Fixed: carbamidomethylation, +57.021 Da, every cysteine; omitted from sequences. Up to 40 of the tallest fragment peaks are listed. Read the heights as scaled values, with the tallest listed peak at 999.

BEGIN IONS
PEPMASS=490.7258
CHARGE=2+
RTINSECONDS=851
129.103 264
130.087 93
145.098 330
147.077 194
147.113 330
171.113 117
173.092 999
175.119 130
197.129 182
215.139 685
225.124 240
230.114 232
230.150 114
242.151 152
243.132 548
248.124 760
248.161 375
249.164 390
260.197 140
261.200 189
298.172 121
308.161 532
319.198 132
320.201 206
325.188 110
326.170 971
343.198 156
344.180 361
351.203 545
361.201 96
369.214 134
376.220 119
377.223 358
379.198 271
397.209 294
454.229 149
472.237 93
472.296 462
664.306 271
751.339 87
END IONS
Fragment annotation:
175.119 → y1 +R
664.306 → y5
751.339 → y6 +S
230.114 → b3 +AGT
Assignment: AGTSPDNYR
ID confidence: 0.55
Alternative assignments: none found
Observed mass: 979.437 Da

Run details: The biological source of the sample is Moorella thermoacetica ATCC 39073. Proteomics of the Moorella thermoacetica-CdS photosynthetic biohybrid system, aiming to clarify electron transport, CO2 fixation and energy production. Sample conditions: strain: ATCC 39073. Proteins were digested with trypsin. Run on Orbitrap Fusion Lumos, fragmented with HCD.